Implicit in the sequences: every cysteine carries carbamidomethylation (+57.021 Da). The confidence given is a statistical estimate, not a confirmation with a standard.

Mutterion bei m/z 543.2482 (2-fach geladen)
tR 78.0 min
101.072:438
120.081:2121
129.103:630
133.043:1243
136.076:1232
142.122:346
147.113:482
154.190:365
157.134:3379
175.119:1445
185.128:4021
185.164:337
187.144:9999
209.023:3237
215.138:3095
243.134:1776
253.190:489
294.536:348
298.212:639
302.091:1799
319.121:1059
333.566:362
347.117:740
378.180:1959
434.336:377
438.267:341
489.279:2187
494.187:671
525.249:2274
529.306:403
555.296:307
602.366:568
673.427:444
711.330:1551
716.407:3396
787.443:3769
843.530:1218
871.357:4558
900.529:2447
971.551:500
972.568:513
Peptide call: TICWFCAK
Assignment confidence: 99%
Modifications: only the fixed ones; Molecular formula: C49H72N12O12S2; Bonds covered: 5 of 7; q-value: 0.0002; Species: Liquorilactobacillus hordei; Observed mass: 1084.482 Da; Stretches of unproven order: T1-I2, C6-A7
Labelled peaks:
147.113 y1
378.180 y3
525.249 y4
711.330 y5
871.357 y6
215.138 b2
129.103 y1-H2O
187.144 a2
494.187 internal CWF
120.081 Imm-F
133.043 Imm-C(cam)

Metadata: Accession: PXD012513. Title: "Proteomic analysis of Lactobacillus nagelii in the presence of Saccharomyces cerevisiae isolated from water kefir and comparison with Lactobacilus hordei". Sample conditions: organism: Liquorilactobacillus hordei; strain: TMW 1.1822; material: whole culture cells; treatment: none (single culture); time: 10 hour; medium: water kefir medium. Proteolysis: trypsin. For these measurements the instrument was Q Exactive HF and fragmentation was done by HCD.